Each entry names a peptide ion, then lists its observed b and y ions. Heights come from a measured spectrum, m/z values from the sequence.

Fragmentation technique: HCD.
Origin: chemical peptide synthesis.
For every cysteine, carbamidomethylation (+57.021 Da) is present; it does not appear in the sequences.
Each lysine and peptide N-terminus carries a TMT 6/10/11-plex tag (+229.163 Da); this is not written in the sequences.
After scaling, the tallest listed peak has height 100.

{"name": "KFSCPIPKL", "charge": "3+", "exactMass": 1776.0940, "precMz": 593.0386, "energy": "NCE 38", "moz": [132.102, 293.710, 294.218, 367.752, 411.268, 489.360, 491.283, 539.810, 586.413, 587.428, 595.844, 596.352, 699.497, 734.497, 796.549, 821.529, 956.580, 981.559, 1043.612, 1078.612, 1190.681, 1191.696], "i": [1, 5, 6, 6, 13, 8, 56, 16, 100, 25, 3, 34, 3, 2, 11, 3, 2, 7, 2, 1, 2, 8], "ann": ["y1", "y3++", "b1++", "b2++", "b3++", "y2", "b4++", "b5++", "y3", "b1", "y8++", "b6++", "y4", "b2", "y5", "b3", "y6", "b4", "y7", "b5", "y8", "b6"]}

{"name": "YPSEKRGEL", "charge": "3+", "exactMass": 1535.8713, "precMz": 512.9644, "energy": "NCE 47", "moz": [132.102, 393.234, 416.266, 474.267, 480.787, 490.286, 524.303, 532.313, 572.830, 577.318, 706.361, 831.525, 1047.600, 1144.652], "i": [10, 100, 13, 6, 1, 3, 3, 10, 23, 14, 11, 2, 2, 4], "ann": ["y1", "b1", "y5++", "y4", "y6++", "b2", "y7++", "b5++", "y8++", "b3", "b4", "y5", "y7", "y8"]}

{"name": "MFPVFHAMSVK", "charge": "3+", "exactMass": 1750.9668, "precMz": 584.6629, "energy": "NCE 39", "moz": [361.211, 376.276, 451.260, 475.344, 494.767, 508.279, 524.794, 530.286, 562.376, 595.806, 605.332, 622.855, 639.322, 693.417, 696.389, 704.400, 764.454, 851.469, 901.513, 988.528, 1048.581], "i": [27, 50, 15, 26, 36, 81, 2, 19, 63, 2, 14, 3, 1, 75, 1, 85, 70, 100, 8, 1, 2], "ann": ["b1", "y1", "y6++", "y2", "b6++", "b2", "y7++", "b7++", "y3", "b8++", "b3", "y9++", "b9++", "y4", "y10++", "b4", "y5", "b5", "y6", "b6", "y7"]}

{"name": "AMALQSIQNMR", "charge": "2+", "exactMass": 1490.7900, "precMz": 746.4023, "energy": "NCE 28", "moz": [175.119, 301.207, 306.159, 420.202, 432.248, 503.285, 548.261, 616.369, 661.345, 744.428, 748.377, 831.460, 876.436, 944.544, 989.520, 1060.557, 1072.602, 1186.645, 1191.597, 1317.686], "i": [44, 100, 13, 14, 79, 79, 19, 73, 13, 54, 51, 49, 56, 42, 59, 48, 26, 24, 75, 21], "ann": ["y1", "b1", "y2", "y3", "b2", "b3", "y4", "b4", "y5", "b5", "y6", "b6", "y7", "b7", "y8", "y9", "b8", "b9", "y10", "b10"]}

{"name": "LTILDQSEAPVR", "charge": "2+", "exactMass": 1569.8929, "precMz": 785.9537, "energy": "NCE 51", "moz": [175.119, 274.187, 343.254, 371.240, 442.277, 444.302, 557.386, 571.320, 658.352, 670.470, 785.497, 901.437, 913.556, 1000.588, 1014.521], "i": [93, 5, 90, 27, 48, 100, 58, 4, 4, 20, 38, 2, 5, 1, 2], "ann": ["y1", "y2", "b1", "y3", "y4", "b2", "b3", "y5", "y6", "b4", "b5", "y8", "b6", "b7", "y9"]}

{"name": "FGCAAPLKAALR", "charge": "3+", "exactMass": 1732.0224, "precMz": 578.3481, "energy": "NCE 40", "moz": [175.119, 288.203, 359.240, 377.239, 394.271, 430.277, 434.260, 450.813, 499.340, 534.858, 570.377, 594.291, 650.392, 652.383, 665.328, 678.903, 687.902, 723.421, 736.365, 779.963, 787.535, 833.418, 900.619, 946.502, 997.672, 1068.709, 1139.746, 1299.777, 1356.798, 1374.797], "i": [100, 8, 9, 25, 5, 17, 17, 2, 48, 16, 15, 63, 14, 35, 85, 54, 39, 35, 77, 22, 9, 3, 8, 11, 72, 21, 15, 4, 16, 2], "ann": ["y1", "y2", "y3", "b1", "y5++", "y4", "b2", "y6++", "y7++", "y8++", "y9++", "b3", "y10++", "b8++", "b4", "y11++", "b9++", "b10++", "b5", "b11++", "y5", "b6", "y6", "b7", "y7", "y8", "y9", "y10", "y11", "b9"]}

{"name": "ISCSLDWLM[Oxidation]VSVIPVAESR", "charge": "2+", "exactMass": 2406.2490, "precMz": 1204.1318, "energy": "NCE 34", "moz": [175.119, 262.151, 343.254, 391.194, 430.286, 462.231, 590.317, 658.352, 677.349, 771.436, 790.433, 870.504, 905.460, 957.536, 1056.605, 1091.539, 1203.640, 1204.623, 1316.724, 1502.804], "i": [4, 9, 12, 1, 4, 3, 3, 22, 4, 5, 4, 2, 23, 6, 3, 5, 1, 100, 1, 2], "ann": ["y1", "y2", "b1", "y3", "b2", "y4", "b3", "y6", "b4", "y7", "b5", "y8", "b6", "y9", "y10", "b7", "y11", "b8", "y12", "y13"]}

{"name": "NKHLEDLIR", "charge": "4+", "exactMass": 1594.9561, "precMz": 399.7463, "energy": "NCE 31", "moz": [175.119, 280.181, 288.203, 317.876, 344.213, 351.239, 360.890, 399.233, 401.287, 419.769, 448.253, 476.311, 516.314, 540.832, 598.345, 645.357, 654.887, 758.441], "i": [12, 11, 6, 3, 3, 51, 6, 13, 18, 100, 1, 4, 26, 1, 8, 26, 1, 6], "ann": ["y1", "b3+++", "y2", "b4+++", "b1", "b2++", "b5+++", "b6+++", "y3", "b3++", "y7++", "b4++", "y4", "b5++", "b6++", "y5", "b7++", "y6"]}

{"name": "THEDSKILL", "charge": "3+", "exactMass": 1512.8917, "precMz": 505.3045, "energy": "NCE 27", "moz": [234.642, 245.186, 299.163, 356.677, 400.193, 468.277, 578.822, 635.364, 691.906, 802.560], "i": [18, 36, 36, 64, 27, 36, 100, 100, 18, 9], "ann": ["b2++", "y2", "b3++", "b4++", "b5++", "b2", "b6++", "b7++", "b8++", "y5"]}